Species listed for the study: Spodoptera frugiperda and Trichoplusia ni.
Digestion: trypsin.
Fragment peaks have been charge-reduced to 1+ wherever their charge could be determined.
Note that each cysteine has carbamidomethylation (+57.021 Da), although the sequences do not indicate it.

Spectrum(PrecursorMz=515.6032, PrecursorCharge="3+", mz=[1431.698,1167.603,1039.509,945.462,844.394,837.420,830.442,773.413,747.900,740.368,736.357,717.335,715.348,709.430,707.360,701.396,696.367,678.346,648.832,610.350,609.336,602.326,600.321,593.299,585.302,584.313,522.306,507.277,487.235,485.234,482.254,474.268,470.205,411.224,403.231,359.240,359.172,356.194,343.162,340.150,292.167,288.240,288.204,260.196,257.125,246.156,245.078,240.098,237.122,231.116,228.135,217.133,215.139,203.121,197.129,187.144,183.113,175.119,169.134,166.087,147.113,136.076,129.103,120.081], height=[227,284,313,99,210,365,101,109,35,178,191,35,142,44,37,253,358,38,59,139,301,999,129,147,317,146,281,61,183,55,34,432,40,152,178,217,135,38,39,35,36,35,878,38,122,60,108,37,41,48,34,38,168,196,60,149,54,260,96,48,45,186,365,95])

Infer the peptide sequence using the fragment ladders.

The precursor sits at m/z 515.6032 with charge 3+, so the neutral mass is 1543.788 Da.

y series (read from the C-terminus; start 19.018, water plus a proton):
y1 175.119: +156.101 = R
y2 246.156: +71.037 = A
y3 359.240: +113.084 = L/I
y4 522.306: +163.066 = Y
y5 609.336: +87.030 = S
y6 696.367: +87.031 = S
y ion 1039.509: +343.142 = a stretch of undetermined residues
y ion 1167.603: +128.094 = K
y ion 1431.698: +264.095 = a gap that fits T + Y (order open)
Delta mass, final y ion to intact peptide (MH+): 113.10 = L/I

The b ladder begins at 1.007 (a proton) and is read from the N-terminus:
b2 215.139: +214.132 = a gap that fits L/I + T (order open)
b ion 736.357: +521.218 = a stretch of undetermined residues

Joining the ladders at b 215.139 and y 1431.698: 101.03 = T
Joining the ladders at b 215.139 and y 1167.603: 163.06 = Y
Joining the ladders at b 736.357 and y 1039.509: 230.06 = possibly D + D
Joining the ladders at b 736.357 and y 696.367: 113.08 = L/I

Sequence with mass gaps: LTYK<gap 230.06>LSSYLAR. L is written for L/I.

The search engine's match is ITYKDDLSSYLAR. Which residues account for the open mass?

The gap of 230.06 is DD, calculated 230.054.
Whole peptide: calculated 1543.788 Da, measured 1543.788.

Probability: 0.99
Fragment ions: imm Y 136.076; y1 175.119; a2 187.144; b2-H2O 197.129; b2 215.139; y2 246.156; y3 359.240; y4 522.306; y10++ 584.313; y5 609.336; y6 696.367; y12-H2O++ 707.360; b6 736.357; y9 1039.509; y10 1167.603; y12 1431.698